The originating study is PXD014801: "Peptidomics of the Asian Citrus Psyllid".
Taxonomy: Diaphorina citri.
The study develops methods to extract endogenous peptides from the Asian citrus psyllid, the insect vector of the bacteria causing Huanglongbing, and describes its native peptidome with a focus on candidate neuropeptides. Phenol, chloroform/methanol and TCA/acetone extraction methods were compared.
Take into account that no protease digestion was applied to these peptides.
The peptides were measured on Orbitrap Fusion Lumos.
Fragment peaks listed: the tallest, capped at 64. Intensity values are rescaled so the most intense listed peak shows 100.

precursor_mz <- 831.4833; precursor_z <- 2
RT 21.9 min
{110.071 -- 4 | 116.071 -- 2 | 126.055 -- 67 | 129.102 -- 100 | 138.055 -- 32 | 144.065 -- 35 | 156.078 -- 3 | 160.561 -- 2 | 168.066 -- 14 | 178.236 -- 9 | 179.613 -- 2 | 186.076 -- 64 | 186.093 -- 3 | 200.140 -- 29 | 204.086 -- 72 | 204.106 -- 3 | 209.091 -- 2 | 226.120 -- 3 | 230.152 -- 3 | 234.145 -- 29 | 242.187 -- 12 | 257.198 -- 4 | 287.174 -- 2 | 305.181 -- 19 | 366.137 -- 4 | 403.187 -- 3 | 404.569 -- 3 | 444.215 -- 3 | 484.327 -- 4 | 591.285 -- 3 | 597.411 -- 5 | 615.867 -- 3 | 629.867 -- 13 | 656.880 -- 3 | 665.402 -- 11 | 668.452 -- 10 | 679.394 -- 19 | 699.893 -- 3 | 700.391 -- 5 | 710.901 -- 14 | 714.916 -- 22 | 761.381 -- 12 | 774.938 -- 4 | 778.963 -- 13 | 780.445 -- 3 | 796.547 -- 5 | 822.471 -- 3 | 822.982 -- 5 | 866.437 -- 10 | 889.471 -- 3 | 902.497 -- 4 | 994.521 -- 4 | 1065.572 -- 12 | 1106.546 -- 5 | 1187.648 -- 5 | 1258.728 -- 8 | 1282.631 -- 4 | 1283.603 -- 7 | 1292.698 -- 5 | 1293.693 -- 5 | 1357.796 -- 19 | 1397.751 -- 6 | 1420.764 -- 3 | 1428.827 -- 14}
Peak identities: y2 = 234.145 | y3 = 305.181 | y8 = 866.437 | y9 = 994.521 | y10 = 1065.572 | y12 = 1292.698 | y13 = 1420.764 | y13 2+ = 710.901 | y14 2+ = 774.938 | b2 = 242.187 | b4 = 484.327 | b5 = 597.411 | b6 = 668.452 | b7 = 796.547 | b11 = 1258.728 | b11 2+ = 629.867 | b12 = 1357.796 | b12 2+ = 679.394 | b13 = 1428.827 | b13 2+ = 714.916 | b14 2+ = 778.963 | y3-H2O = 287.174 | parent-H2O 2+ = 822.471 | parent-NH3 2+ = 822.982 | y12 isotope = 1293.693
Top candidate: LKKNIAKGEEFVAKS (0.99)
Elemental formula: C75H128N20O22 | Precursor mass error: +0.5 ppm | Bond coverage: 11 of 14 | Source protein: Malate dehydrogenase, mitochondrial (LOC103509286, A0A3Q0IXQ7) | Position in protein: 235-249 | Organism: Diaphorina citri | Precursor neutral mass: 1660.952 Da